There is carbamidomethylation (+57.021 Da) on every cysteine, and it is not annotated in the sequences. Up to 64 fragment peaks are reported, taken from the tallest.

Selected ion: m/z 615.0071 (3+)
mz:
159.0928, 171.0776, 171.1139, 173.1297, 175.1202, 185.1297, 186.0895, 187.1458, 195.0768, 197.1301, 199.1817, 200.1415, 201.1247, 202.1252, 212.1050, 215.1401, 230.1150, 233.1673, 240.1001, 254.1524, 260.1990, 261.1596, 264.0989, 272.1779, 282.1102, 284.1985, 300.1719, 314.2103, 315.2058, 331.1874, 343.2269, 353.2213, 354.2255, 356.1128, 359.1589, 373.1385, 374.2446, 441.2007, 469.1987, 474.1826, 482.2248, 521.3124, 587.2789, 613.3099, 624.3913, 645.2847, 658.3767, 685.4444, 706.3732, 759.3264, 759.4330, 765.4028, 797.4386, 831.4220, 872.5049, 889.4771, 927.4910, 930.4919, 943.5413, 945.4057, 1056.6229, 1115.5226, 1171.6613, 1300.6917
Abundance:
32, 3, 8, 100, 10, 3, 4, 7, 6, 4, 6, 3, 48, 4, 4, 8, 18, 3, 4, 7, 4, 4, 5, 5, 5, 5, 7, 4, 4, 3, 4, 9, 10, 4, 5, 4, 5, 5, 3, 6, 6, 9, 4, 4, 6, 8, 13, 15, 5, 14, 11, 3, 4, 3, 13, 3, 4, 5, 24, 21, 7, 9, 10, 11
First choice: SLLTQEDIALTHFNLK
Confidence: 0.99
Next best: none found
Molecular formula: C83H135N21O26 | Mass error: +5.8 ppm | Share of listed intensity explained: 53% | Bond coverage: 11 of 15 | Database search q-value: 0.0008 | Cleavage: one end was not made by the enzyme | Residues the ladder does not order: S1-L2, T4-Q5, L10-T11, L15-K16
Matched peaks: a2 (173.1297); b2 (201.1247); y8 (943.5413); internal-TQ (230.1150); y5 (658.3767); y7 (872.5049); y11 (1300.6917); y10 (1171.6613); y4 (521.3124); internal-LT (215.1401); y9 (1056.6229); internal-LT-CO (187.1458); internal-TQED (474.1826); y12-NH3^2 (706.3732); y3 (374.2446); internal-TQE (359.1589); internal-TQ-H2O (212.1050); internal-LT-H2O (197.1301); b3 (314.2103); y2 (260.1990); y4^2 (261.1596); internal-QED (373.1385); internal-IA (185.1297); y13^2 (765.4028)

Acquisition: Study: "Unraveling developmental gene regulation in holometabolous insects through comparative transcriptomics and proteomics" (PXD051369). Sample origin: Bombyx mori. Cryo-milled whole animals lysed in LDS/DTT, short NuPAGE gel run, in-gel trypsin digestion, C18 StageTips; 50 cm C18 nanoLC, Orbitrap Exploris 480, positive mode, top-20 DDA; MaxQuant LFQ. Sample conditions: material: whole animal; time: egg, freshly laid (white); stage: egg. For digestion, trypsin was used. The peptide ions were fragmented by HCD; the mass spectrometer was Orbitrap Exploris 480.